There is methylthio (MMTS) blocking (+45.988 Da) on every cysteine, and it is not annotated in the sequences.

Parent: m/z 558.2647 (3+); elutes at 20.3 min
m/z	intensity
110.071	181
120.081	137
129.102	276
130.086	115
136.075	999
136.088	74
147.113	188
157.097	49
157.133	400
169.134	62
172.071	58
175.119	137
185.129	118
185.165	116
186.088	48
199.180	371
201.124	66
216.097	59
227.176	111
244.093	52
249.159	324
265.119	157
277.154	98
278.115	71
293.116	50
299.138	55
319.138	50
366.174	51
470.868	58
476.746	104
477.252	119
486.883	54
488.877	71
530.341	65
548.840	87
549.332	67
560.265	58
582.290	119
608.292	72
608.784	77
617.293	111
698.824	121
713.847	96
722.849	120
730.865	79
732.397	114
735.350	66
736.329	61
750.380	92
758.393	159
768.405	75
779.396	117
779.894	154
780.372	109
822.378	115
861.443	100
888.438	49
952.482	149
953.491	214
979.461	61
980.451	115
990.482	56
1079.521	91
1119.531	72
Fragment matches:
147.113  y1
530.341  y5
732.397  y7
861.443  y8
990.482  y9
1119.531  y10
560.265  y10²⁺
617.293  y11²⁺
698.824  y12²⁺
277.154  b2
129.102  y1-H2O
130.086  y1-NH3
608.292  y11-H2O²⁺
608.784  y11-NH3²⁺
249.159  a2
136.075  Y immonium
First choice: LYYNEEESDIRGGK
How sure: high, 99%
PTMs: none; Elemental formula: C72H109N19O27; Bonds covered: 8 of 13; Neutral mass: 1671.772 Da; Residues the ladder does not order: L1-Y2, S8-D9, I10-G13

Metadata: The peptides come from proteins digested with trypsin. Fragmentation was carried out by HCD, with Orbitrap Exploris 480 as the instrument.